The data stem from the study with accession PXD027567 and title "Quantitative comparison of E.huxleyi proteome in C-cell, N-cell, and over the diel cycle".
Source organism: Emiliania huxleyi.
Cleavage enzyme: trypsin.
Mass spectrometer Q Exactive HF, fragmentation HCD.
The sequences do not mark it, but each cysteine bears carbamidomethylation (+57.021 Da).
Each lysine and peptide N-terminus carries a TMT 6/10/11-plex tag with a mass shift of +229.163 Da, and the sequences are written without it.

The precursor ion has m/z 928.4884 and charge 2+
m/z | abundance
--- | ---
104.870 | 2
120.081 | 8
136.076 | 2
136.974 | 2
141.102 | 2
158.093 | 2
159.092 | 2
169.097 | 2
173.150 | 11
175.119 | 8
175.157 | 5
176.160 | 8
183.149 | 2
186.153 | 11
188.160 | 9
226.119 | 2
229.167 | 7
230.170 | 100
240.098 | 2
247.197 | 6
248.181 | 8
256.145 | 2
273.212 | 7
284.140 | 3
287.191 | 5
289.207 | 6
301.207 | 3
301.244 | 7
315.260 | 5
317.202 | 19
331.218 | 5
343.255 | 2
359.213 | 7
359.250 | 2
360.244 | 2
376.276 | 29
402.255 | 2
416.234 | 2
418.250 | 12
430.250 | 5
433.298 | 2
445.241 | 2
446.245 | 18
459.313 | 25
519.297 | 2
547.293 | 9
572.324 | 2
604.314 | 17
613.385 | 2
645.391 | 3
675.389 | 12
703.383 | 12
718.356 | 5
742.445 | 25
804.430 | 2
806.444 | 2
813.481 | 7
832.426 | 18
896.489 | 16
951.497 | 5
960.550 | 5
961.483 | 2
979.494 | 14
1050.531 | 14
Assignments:
ion	m/z
immonium F	120.081
immonium W	159.092
intact tag	230.170
a1	289.207
b1	317.202
y1-NH3	359.250
y1	376.276
a2	418.250
b2	446.245
y2-CH4SO	459.313
a3	519.297
b3	547.293
b4	604.314
y3-CH4SO	645.391
a5	675.389
b5	703.383
y4-CH4SO	742.445
a6	804.430
y4	806.444
y5-CH4SO	813.481
b6	832.426
precursor-CH4SO++	896.489
a7	951.497
y6-CH4SO	960.550
b7-H2O	961.483
b7	979.494
b8	1050.531
Hits: {"SETGVEFAPWM[Oxidation]K": "near certain, 99%"}
Mods: oxidation on M11
Molecular formula: C79[13C]8H132N16[15N]2O24S
Calculated monoisotopic mass: 1854.9592 Da
Mass error: +1.7 ppm
Explained intensity: 71%
Bonds covered: 9 of 11
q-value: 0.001
Residues whose order the peaks leave open: P9-M11